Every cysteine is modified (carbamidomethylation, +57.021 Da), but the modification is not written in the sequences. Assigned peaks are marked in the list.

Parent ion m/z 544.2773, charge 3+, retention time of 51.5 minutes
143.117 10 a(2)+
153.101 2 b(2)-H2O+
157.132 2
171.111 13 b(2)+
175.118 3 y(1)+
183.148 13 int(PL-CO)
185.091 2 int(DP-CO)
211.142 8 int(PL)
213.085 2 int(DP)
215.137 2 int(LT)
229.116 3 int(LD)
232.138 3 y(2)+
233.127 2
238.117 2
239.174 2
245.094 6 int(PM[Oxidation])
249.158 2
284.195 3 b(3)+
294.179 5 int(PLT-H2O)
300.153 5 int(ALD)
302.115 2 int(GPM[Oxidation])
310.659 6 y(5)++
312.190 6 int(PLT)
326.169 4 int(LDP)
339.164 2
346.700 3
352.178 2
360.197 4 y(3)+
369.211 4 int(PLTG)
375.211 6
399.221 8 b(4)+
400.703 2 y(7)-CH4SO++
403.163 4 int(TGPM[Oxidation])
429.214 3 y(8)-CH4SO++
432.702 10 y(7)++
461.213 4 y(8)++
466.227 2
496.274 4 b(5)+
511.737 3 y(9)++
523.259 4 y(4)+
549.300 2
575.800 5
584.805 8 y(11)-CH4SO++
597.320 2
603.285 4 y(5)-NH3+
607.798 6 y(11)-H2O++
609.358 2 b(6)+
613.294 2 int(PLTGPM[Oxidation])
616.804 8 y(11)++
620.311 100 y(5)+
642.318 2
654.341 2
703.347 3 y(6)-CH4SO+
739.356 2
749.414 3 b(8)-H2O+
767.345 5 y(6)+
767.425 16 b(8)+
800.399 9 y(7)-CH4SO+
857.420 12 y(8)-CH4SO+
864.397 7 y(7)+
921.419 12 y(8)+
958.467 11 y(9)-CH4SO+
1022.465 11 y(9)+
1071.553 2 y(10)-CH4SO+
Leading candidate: VALDPLTGPM[Oxidation]PYQGR - 0.99
Mods: oxidation on M10
Chemical formula: C72H115N19O22S
Precursor error: -5.1 ppm
Intensity explained: 91%
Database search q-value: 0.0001
Neutral mass: 1629.810 Da
Order taken from the database: V1-A2

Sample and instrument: Proteolysis: trypsin. Tandem mass spectra were obtained on Orbitrap Fusion Lumos by means of HCD fragmentation.